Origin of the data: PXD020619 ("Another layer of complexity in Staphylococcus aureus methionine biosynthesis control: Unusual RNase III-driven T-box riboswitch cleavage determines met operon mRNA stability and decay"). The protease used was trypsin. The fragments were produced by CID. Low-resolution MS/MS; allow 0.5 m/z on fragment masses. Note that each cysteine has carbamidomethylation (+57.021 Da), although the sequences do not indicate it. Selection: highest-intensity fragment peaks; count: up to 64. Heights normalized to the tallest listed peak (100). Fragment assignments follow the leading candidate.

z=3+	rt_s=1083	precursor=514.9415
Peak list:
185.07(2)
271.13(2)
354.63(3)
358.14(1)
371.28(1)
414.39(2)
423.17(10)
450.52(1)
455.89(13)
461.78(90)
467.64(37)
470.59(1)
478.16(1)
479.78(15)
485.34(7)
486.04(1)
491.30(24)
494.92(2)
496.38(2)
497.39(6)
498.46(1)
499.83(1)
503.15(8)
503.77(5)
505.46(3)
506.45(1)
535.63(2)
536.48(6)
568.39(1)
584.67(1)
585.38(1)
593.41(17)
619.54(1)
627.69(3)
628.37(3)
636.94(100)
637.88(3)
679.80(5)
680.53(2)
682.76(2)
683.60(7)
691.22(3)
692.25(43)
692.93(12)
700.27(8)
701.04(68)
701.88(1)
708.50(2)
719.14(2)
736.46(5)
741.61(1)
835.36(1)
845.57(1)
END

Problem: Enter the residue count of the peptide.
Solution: Length: 14 residues.

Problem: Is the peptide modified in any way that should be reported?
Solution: Yes. The peptide carries the following: a heavy SILAC label on K11 and a heavy SILAC label on R14.

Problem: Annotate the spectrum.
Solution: 271.13 is b(3) | 354.63 is y(6)²⁺ | 423.17 is y(7)²⁺ | 461.78 is b(9)²⁺ | 467.64 is y(12)³⁺ | 479.78 is y(8)²⁺ | 491.30 is y(13)³⁺ | 536.48 is y(9)²⁺ | 593.41 is y(10)²⁺ | 636.94 is y(11)²⁺ | 679.80 is b(13)²⁺ | 701.04 is y(12)²⁺ | 736.46 is y(13)²⁺

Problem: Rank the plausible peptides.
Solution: AAQSNLIHSNK[Label:13C(6)15N(2)]ADR[Label:13C(6)15N(4)] (prob. 99%)